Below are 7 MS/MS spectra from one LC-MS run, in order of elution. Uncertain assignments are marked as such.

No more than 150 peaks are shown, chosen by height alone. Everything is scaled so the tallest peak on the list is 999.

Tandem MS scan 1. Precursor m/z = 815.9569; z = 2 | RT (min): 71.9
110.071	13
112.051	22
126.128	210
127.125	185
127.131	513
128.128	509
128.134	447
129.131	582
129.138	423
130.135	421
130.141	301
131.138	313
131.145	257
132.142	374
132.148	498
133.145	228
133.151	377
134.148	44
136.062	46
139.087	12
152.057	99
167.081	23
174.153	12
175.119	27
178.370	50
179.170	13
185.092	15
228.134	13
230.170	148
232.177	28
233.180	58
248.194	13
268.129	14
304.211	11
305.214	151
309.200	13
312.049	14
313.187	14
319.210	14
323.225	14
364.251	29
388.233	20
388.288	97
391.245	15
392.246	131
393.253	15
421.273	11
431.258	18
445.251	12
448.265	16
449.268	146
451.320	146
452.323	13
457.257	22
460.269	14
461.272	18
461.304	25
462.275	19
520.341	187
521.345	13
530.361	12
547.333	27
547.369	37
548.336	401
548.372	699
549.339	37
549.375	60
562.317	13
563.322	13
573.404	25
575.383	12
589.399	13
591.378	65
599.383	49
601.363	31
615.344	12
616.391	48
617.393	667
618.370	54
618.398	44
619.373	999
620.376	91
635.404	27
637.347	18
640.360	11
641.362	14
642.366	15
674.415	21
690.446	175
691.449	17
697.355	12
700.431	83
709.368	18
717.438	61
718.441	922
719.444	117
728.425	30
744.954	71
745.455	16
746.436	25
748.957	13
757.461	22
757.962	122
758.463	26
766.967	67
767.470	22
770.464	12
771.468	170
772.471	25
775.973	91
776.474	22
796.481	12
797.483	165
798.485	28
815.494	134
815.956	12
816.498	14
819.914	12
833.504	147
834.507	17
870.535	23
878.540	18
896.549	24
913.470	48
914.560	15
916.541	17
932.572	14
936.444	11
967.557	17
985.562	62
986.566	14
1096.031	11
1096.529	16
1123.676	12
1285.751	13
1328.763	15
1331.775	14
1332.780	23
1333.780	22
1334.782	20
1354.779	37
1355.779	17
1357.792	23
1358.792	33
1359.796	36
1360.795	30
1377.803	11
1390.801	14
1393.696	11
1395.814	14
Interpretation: [TMTpro]-SGVAVPTS[Phospho]PK[TMTpro]
Estimated probability: 99%
Other possibilities: none found
Chemical formula: C57[13C]14H122N13[15N]4O23P
Mass error: +0.3 ppm
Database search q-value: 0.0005
Species: Mus musculus
Fragment ions: 619.373 b4, 718.441 b5, 548.372 y2, 617.393 y3-98, 129.131 tag reporter, 127.131 tag reporter, 128.128 tag reporter, 132.148 tag reporter, 128.134 tag reporter, 129.138 tag reporter, 130.135 tag reporter, 548.336 b3, 133.151 tag reporter, 132.142 tag reporter, 131.138 tag reporter, 130.141 tag reporter, 131.145 tag reporter, 133.145 tag reporter, 126.128 tag reporter, 520.341 a3, 127.125 tag reporter, 690.446 a5, 797.483 b6-18, 305.214 tag ion, 449.268 b2, 451.320 y1, 392.246 b1, 719.444 b5+i, 620.376 b4+i, 700.431 b5-18, 766.967 parent-98^2, 591.378 a4, 985.562 b8-98, 549.375 y2+i, 913.470 y5, 134.148 tag reporter, 618.398 y3-98+i, 549.339 b3+i, 601.363 b4-18, 364.251 a1, 798.485 b6-18+i, 767.470 parent-98^2+i, 431.258 b2-18, 916.541 b7, 691.449 a5+i, 393.253 b1+i, 914.560 y6-98, 986.566 b8-98+i, 521.345 a3+i, 228.134 int GVA, 452.323 y1+i, 530.361 y2-18, 815.956 parent^2, 697.355 y3-18, 421.273 a2

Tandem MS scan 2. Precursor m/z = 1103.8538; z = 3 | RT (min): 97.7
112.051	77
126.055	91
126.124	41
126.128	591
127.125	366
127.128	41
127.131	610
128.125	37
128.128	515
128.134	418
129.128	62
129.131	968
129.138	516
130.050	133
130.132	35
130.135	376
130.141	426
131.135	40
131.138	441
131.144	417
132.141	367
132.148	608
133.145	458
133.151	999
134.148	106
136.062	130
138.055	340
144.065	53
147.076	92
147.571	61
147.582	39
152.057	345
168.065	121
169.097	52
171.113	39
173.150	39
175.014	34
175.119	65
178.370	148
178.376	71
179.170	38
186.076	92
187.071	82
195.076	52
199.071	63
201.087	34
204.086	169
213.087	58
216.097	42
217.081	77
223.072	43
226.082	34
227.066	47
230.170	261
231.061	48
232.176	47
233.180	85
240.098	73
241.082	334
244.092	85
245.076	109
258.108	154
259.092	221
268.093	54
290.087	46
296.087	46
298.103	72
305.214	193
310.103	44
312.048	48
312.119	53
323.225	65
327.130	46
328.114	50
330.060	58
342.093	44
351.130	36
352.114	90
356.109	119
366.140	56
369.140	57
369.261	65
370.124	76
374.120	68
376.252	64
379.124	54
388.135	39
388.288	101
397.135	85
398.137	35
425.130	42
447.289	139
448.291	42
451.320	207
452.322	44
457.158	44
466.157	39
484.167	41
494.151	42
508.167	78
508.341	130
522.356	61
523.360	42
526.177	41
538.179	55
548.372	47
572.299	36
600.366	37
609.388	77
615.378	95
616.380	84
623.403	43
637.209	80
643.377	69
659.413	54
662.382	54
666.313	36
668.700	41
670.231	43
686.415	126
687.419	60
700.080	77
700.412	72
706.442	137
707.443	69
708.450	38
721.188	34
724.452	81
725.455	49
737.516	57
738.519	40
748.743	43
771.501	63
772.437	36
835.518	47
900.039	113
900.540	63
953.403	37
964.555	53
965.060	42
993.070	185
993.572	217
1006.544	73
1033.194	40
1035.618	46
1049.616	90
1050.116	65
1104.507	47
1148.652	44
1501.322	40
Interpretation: [TMTpro]-K[TMTpro]LEK[TMTpro]EEEEGISQES[Phospho]S[Phospho]EEEQ
Estimated probability: 40%
Other possibilities: [TMTpro]-K[TMTpro]LEK[TMTpro]EEEEGIS[Phospho]QES[Phospho]SEEEQ, 30%; [TMTpro]-K[TMTpro]LEK[TMTpro]EEEEGIS[Phospho]QESS[Phospho]EEEQ, 20%
Same sequence; the site is what is uncertain.
Fragment ions, taking the likeliest candidate: 133.151 tag reporter, 129.131 tag reporter, 127.131 tag reporter, 132.148 tag reporter, 126.128 tag reporter, 129.138 tag reporter, 128.128 tag reporter, 133.145 tag reporter, 131.138 tag reporter, 130.141 tag reporter, 128.134 tag reporter, 131.144 tag reporter, 130.135 tag reporter, 132.141 tag reporter, 127.125 tag reporter, 259.092 y2-17, 993.572 b9^2+i, 305.214 tag ion, 993.070 b9^2, 258.108 y2-18, 900.039 b7^2, 134.148 tag reporter, 147.076 y1, 1049.616 b10^2, 369.261 b1^2, 1050.116 b10^2+i, 900.540 b7^2+i, 129.128 tag reporter, 737.516 b1, 964.555 b8^2, 835.518 b6^2, 1148.652 b12-17^2, 965.060 b8^2+i, 127.128 tag reporter, 126.124 tag reporter, 738.519 b1+i, 131.135 tag reporter, 388.135 y3-17, 128.125 tag reporter, 130.132 tag reporter

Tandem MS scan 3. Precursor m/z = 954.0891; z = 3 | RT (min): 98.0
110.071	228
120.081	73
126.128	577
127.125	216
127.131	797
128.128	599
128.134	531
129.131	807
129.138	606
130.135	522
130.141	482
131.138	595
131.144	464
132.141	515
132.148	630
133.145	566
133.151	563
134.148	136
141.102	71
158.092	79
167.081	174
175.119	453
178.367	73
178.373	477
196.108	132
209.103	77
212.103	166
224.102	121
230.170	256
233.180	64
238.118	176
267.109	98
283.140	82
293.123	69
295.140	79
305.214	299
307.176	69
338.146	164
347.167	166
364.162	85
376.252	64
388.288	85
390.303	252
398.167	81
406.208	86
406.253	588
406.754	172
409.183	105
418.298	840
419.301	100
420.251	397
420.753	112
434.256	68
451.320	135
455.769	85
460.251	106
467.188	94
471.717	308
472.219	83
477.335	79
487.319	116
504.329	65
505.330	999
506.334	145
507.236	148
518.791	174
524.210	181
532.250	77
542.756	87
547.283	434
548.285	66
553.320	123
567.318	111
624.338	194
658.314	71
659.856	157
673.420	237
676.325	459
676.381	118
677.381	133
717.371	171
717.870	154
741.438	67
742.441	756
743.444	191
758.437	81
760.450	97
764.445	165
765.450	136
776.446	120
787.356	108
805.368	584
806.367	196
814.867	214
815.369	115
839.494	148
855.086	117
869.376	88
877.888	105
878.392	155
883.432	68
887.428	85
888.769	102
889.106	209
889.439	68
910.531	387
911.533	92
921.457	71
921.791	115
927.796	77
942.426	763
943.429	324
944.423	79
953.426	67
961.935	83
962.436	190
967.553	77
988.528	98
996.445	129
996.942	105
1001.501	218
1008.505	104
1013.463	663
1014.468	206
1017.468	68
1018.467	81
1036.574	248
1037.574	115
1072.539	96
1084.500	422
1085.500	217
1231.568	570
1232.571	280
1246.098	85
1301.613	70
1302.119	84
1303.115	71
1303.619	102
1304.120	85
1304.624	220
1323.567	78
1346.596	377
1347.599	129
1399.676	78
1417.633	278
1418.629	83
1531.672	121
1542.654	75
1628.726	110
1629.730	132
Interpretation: [TMTpro]-ISPAS[Phospho]PAGS[Phospho]PNADFAAHEESLGDR
Estimated probability: 99%
Other possibilities: none found
Chemical formula: C109[13C]7H181N31[15N]2O47P2
Mass error: +0.6 ppm
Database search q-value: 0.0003
Species: Mus musculus
Fragment ions: 505.330 b2, 418.298 b1, 129.131 tag reporter, 127.131 tag reporter, 942.426 y8, 742.441 b5-98, 1013.463 y9, 132.148 tag reporter, 129.138 tag reporter, 128.128 tag reporter, 131.138 tag reporter, 805.368 y7, 126.128 tag reporter, 1231.568 y11, 133.145 tag reporter, 133.151 tag reporter, 128.134 tag reporter, 130.135 tag reporter, 132.141 tag reporter, 130.141 tag reporter, 131.144 tag reporter, 676.325 y6, 175.119 y1, 547.283 y5, 1084.500 y10, 910.531 b7-98, 1346.596 y12, 943.429 y8+i, 471.717 y8^2, 305.214 tag ion, 1232.571 y11+i, 1417.633 y13, 390.303 a1, 673.420 b4, 110.071 imm(H), 1085.500 y10+i, 127.125 tag reporter, 814.867 y15^2, 1014.468 y9+i, 806.367 y7+i, 743.444 b5-98+i, 962.436 y19-98^2+i, 347.167 y3, 212.103 int PN, 338.146 int AHE, 878.392 y17-98^2+i, 507.236 y9^2, 839.494 b6-98, 506.334 b2+i, 134.148 tag reporter, 1629.730 y15+i, 1347.599 y12+i, 996.445 y9-17, 1531.672 y14, 487.319 b2-18, 815.369 y15^2+i, 1628.726 y15, 787.356 y7-18, 460.251 y4, 409.183 int AAHE, 877.888 y17-98^2, 1008.505 b7, 419.301 b1+i, 267.109 int HE, 467.188 int AHEE, 911.533 b7-98+i, 542.756 y10^2, 961.935 y19-98^2, 472.219 y8^2+i, 1418.629 y13+i, 283.140 int PNA, 398.167 int PNAD, 477.335 a2, 158.092 y1-17, 967.553 b8-98, 209.103 int AH, 120.081 imm(F), 658.314 y6-18, 548.285 y5+i

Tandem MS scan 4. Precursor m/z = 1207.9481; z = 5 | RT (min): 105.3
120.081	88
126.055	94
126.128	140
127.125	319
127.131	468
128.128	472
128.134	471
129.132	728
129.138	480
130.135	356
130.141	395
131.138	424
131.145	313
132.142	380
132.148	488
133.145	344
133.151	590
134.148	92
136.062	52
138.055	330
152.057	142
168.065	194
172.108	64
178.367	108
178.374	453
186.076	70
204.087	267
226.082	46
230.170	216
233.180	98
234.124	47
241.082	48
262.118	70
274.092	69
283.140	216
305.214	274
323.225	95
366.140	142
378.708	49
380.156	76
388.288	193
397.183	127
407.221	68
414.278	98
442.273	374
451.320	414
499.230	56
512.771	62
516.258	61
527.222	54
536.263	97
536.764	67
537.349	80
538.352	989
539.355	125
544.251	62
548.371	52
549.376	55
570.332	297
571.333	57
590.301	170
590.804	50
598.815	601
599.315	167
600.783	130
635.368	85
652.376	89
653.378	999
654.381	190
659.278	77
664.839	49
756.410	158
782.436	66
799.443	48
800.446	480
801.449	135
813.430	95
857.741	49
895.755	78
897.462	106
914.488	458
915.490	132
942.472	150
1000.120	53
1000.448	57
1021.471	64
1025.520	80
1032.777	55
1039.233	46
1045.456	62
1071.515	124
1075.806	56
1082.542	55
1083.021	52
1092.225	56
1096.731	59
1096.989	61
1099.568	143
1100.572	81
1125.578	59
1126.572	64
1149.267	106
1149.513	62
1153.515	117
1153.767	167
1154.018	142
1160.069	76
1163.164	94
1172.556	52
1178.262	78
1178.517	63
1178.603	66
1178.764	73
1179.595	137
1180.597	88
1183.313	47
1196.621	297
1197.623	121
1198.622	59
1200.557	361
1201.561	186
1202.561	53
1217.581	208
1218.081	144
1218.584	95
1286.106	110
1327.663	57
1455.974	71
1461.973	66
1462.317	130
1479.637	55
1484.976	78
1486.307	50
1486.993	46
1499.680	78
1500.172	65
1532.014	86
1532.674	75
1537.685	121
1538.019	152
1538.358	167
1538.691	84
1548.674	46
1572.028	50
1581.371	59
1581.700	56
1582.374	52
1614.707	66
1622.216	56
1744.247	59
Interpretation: [TMTpro]-HQWGEEEPNSQMEK[TMTpro]DHNS[Phospho]EDEDEDK[TMTpro]YADDIDMPGQNFDSK[TMTpro]
Estimated probability: 98%
Other possibilities: none found
Chemical formula: C227[13C]28H381N58[15N]8O96PS2
Mass error: +3.3 ppm
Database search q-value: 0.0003
Species: Mus musculus
Fragment ions: 653.378 y3, 538.352 y2, 129.132 tag reporter, 598.815 y8^2, 133.151 tag reporter, 132.148 tag reporter, 800.446 y4, 129.138 tag reporter, 128.128 tag reporter, 128.134 tag reporter, 127.131 tag reporter, 914.488 y5, 131.138 tag reporter, 451.320 y1, 130.141 tag reporter, 132.142 tag reporter, 442.273 b1, 1200.557 b7, 130.135 tag reporter, 133.145 tag reporter, 127.125 tag reporter, 131.145 tag reporter, 570.332 b2, 1196.621 y8, 305.214 tag ion, 283.140 int PGQ, 1217.581 b15^2, 654.381 y3+i, 1201.561 b7+i, 590.301 y8-17^2, 599.315 y8^2+i, 756.410 b3, 942.472 b5, 1218.081 b15^2+i, 1099.568 y7, 126.128 tag reporter, 1179.595 y8-17, 801.449 y4+i, 915.490 y5+i, 600.783 b7^2, 397.183 int PGQN, 539.355 y2+i, 1071.515 b6, 1197.623 y8+i, 1286.106 b16^2, 897.462 y5-17, 414.278 a1, 536.263 b6^2, 1218.584 b15^2+2i, 813.430 b4, 134.148 tag reporter, 1180.597 y8-17+i, 120.081 imm(F), 1532.014 b30^3, 635.368 y3-18, 1100.572 y7+i, 1025.520 y6-17, 895.755 b17^3, 1499.680 b20-98^2, 659.278 int PGQNFD, 1160.069 b14^2, 1455.974 b28^3, 262.118 int NF, 407.221 b4^2, 536.764 b6^2+i, 782.436 y4-18, 1500.172 b20-98^2+i, 512.771 y6-18^2, 544.251 int PGQNF, 1198.622 y8+2i, 1327.663 y9, 571.333 b2+i, 1032.777 b20^3, 1082.542 y7-17, 1202.561 b7+2i, 1172.556 a7, 590.804 y8-17^2+i, 857.741 b16^3, 378.708 b3^2, 234.124 int NF-28, 1548.674 b20^2

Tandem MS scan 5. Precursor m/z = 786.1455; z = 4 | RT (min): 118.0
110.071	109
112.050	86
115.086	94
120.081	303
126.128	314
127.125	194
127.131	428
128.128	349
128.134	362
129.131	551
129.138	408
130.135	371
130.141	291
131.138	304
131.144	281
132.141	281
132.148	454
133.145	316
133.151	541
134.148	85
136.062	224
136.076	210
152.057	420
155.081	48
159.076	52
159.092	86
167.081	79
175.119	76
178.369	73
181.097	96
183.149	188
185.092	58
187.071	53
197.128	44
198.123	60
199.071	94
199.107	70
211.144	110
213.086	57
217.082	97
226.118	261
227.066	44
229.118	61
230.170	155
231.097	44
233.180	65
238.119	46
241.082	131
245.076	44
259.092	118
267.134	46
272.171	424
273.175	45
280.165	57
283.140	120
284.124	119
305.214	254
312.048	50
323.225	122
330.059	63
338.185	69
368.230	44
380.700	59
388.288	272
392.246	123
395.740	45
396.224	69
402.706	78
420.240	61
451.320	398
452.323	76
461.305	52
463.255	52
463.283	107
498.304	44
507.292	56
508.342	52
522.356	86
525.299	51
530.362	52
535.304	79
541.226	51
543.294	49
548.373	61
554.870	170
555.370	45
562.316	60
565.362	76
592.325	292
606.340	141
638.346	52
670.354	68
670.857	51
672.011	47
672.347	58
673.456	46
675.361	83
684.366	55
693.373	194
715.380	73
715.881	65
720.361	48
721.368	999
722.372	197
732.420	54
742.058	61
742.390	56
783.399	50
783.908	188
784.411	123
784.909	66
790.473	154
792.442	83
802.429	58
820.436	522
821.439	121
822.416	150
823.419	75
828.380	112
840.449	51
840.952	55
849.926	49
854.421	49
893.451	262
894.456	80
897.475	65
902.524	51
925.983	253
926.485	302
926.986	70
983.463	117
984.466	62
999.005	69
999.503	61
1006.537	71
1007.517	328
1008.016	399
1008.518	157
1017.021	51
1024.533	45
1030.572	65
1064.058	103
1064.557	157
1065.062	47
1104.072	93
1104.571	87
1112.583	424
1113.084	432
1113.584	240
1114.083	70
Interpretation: [TMTpro]-SAEEVPLYGNLHYLQTGRLS[Phospho]QEPR
Estimated probability: 65%
Other possibilities: [TMTpro]-SAEEVPLYGNLHYLQT[Phospho]GRLSQEPR, 30%
Same sequence; the site is what is uncertain.
Species: Mus musculus
Fragment ions, taking the likeliest candidate: 721.368 b4, 129.131 tag reporter, 133.151 tag reporter, 820.436 b5, 132.148 tag reporter, 1113.084 y19-98^2+i, 127.131 tag reporter, 1112.583 y19-98^2, 272.171 y2, 129.138 tag reporter, 1008.016 y17-98^2+i, 130.135 tag reporter, 128.134 tag reporter, 128.128 tag reporter, 1007.517 y17-98^2, 133.145 tag reporter, 126.128 tag reporter, 131.138 tag reporter, 926.485 y16-98^2+i, 592.325 b3, 130.141 tag reporter, 131.144 tag reporter, 132.141 tag reporter, 305.214 tag ion, 925.983 y16-98^2, 1113.584 y19-98^2+2i, 136.076 imm(Y), 722.372 b4+i, 127.125 tag reporter, 693.373 a4, 783.908 y13-98^2, 1064.557 y18-98^2+i, 1008.518 y17-98^2+2i, 784.411 y13-98^2+i, 392.246 b1, 821.439 b5+i, 110.071 imm(H), 463.283 b2, 1064.058 y18-98^2, 134.148 tag reporter, 792.442 a5, 175.119 y1, 715.380 y12-98^2, 926.986 y16-98^2+2i, 1114.083 y19-98^2+3i, 784.909 y13-98^2+2i, 897.475 y15-98^2, 1030.572 b7, 715.881 y12-98^2+i, 802.429 b5-18, 840.952 y14-98^2+i, 840.449 y14-98^2, 1065.062 y18-98^2+2i, 273.175 y2+i

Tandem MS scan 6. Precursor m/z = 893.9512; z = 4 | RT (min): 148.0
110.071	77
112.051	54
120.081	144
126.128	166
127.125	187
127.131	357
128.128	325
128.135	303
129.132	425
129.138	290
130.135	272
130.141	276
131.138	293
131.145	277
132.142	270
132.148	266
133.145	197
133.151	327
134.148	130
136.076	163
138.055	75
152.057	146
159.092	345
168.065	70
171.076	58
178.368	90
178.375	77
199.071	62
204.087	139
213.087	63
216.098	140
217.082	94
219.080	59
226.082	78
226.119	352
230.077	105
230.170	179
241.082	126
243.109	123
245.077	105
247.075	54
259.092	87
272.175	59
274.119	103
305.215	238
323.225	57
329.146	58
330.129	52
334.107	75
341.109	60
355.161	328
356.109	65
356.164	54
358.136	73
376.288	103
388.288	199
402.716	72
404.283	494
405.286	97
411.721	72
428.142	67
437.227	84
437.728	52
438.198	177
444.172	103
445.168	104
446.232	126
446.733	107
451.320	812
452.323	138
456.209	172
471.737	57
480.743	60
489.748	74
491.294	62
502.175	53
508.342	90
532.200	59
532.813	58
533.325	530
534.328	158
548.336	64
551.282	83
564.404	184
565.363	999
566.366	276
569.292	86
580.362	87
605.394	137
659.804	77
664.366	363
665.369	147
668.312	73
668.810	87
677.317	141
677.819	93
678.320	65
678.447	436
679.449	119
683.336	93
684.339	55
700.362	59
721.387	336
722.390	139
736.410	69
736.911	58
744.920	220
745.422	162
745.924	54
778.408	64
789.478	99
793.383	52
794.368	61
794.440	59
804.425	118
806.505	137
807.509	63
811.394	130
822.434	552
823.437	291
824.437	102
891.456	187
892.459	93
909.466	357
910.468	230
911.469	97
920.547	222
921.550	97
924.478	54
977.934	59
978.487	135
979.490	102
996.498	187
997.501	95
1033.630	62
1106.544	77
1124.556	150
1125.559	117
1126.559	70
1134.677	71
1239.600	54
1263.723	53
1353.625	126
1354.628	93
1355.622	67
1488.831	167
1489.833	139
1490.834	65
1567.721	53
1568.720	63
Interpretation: [TMTpro]-VEMGTSSQNDVDMSWIPQETLNQINK[TMTpro]
Estimated probability: 99%
Other possibilities: none found
Chemical formula: C140[13C]14H248N36[15N]4O52S2
Mass error: -0.8 ppm
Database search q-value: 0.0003
Species: Mus musculus
Fragment ions: 565.363 y2, 451.320 y1, 822.434 b5, 533.325 b2, 404.283 b1, 678.447 y3, 129.132 tag reporter, 664.366 b3, 127.131 tag reporter, 909.466 b6, 226.119 int PQ, 159.092 imm(W), 721.387 b4, 355.161 int PQE, 133.151 tag reporter, 128.128 tag reporter, 128.135 tag reporter, 131.138 tag reporter, 823.437 b5+i, 129.138 tag reporter, 131.145 tag reporter, 130.141 tag reporter, 566.366 y2+i, 130.135 tag reporter, 132.142 tag reporter, 132.148 tag reporter, 305.215 tag ion, 910.468 b6+i, 920.547 y5, 744.920 y10^2, 133.145 tag reporter, 891.456 b6-18, 996.498 b7, 127.125 tag reporter, 456.209 int PQET, 1488.831 y10, 126.128 tag reporter, 745.422 y10^2+i, 534.328 b2+i, 1124.556 b8, 665.369 b3+i, 216.098 int SQ, 722.390 b4+i, 1489.833 y10+i, 452.323 y1+i, 806.505 y4, 978.487 b7-18, 134.148 tag reporter, 1353.625 b10, 243.109 int QN, 679.449 y3+i, 804.425 b5-18, 1125.559 b8+i, 230.077 int ND, 445.168 int SQND, 274.119 int SW, 376.288 a1, 444.172 int NDVD, 824.437 b5+2i, 979.490 b7-18+i, 789.478 y4-17, 405.286 b1+i, 921.550 y5+i, 911.469 b6+2i, 997.501 b7+i, 1354.628 b10+i, 892.459 b6-18+i, 683.336 int PQETLN, 569.292 int PQETL, 1106.544 b8-18, 334.107 int DMS, 358.136 int QND, 1134.677 y7, 1126.559 b8+2i, 736.410 y10-17^2, 1355.622 b10+2i, 1490.834 y10+2i, 548.336 y2-17, 807.509 y4+i, 1568.720 b12+i, 1033.630 y6, 219.080 int MS, 794.440 a5, 329.146 int NDV, 736.911 y10-17^2+i, 684.339 int PQETLN+i, 247.075 int DM, 356.164 int PQE+i, 745.924 y10^2+2i, 1263.723 y8, 1567.721 b12, 330.129 int DVD

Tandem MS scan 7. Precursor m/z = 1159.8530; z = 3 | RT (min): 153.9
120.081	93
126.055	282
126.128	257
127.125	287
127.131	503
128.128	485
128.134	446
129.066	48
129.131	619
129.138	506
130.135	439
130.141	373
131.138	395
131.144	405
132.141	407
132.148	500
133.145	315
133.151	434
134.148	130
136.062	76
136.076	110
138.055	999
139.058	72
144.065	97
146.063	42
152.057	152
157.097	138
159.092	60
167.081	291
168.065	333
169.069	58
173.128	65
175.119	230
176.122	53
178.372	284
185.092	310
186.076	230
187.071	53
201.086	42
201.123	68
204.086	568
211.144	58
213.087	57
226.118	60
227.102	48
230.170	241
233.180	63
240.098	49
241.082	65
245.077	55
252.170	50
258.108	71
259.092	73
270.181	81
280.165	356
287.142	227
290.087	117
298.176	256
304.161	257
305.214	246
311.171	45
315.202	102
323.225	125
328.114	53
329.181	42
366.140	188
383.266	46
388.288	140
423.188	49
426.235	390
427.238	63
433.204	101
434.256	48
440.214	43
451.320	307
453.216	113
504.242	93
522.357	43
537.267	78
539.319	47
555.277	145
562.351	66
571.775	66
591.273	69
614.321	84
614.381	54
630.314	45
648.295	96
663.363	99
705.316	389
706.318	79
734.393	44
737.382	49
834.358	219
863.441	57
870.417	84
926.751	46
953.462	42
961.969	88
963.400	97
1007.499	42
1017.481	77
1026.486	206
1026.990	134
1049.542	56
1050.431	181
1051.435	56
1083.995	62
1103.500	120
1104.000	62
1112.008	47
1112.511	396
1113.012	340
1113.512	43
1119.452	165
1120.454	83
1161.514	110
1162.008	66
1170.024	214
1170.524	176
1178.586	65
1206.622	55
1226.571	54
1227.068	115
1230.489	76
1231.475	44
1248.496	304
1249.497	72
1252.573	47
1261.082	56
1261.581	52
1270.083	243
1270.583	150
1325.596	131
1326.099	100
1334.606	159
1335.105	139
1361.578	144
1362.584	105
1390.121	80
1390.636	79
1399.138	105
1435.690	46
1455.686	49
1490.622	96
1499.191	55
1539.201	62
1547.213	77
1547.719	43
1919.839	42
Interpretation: [Acetyl]-MLPSLQESLDGDEK[TMTpro]ELES[Phospho]SEEGGSAEER
Estimated probability: 98%
Other possibilities: none found
Chemical formula: C133[13C]7H227N34[15N]2O62PS
Mass error: +0.6 ppm
Fragment ions: 129.131 tag reporter, 129.138 tag reporter, 127.131 tag reporter, 132.148 tag reporter, 128.128 tag reporter, 128.134 tag reporter, 130.135 tag reporter, 133.151 tag reporter, 132.141 tag reporter, 131.144 tag reporter, 1112.511 y18-98^2, 131.138 tag reporter, 426.235 int PSLQ, 705.316 y7, 130.141 tag reporter, 280.165 int LPS-18, 1113.012 y18-98^2+i, 133.145 tag reporter, 1248.496 y12-98, 127.125 tag reporter, 126.128 tag reporter, 304.161 y2, 298.176 int LPS, 305.214 tag ion, 1270.083 y21-98^2, 175.119 y1, 287.142 b2, 834.358 y8, 1170.024 y19-98^2, 1026.486 y16-98^2, 1050.431 y10, 1170.524 y19-98^2+i, 1119.452 y11-98, 1334.606 y22-98^2, 1270.583 y21-98^2+i, 555.277 int PSLQE, 1361.578 y13-98, 1335.105 y22-98^2+i, 1026.990 y16-98^2+i, 134.148 tag reporter, 1227.068 y20-98^2+i, 453.216 b4-18, 1362.584 y13-98+i, 433.204 y3, 963.400 y9, 1490.622 y14-98, 648.295 y6, 504.242 y4, 961.969 y15-98^2, 1120.454 y11-98+i, 706.318 y7+i, 1547.213 y26-98^2, 1249.497 y12-98+i, 591.273 y5, 427.238 int PSLQ+i, 1083.995 y17-98^2, 1051.435 y10+i, 1226.571 y20-98^2, 176.122 y1+i, 311.171 int SLQ-18, 1547.719 y26-98^2+i, 1113.512 y18-98^2+2i, 329.181 int SLQ, 146.063 a1

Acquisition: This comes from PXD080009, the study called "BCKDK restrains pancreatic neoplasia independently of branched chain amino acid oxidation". The sample originates from Mus musculus. Sample details: material: pancreas tissue; extract: phosphopeptide enrichment (Fe-NTA). Protease used: trypsin. Fragmentation: HCD; instrument: Orbitrap Fusion Lumos.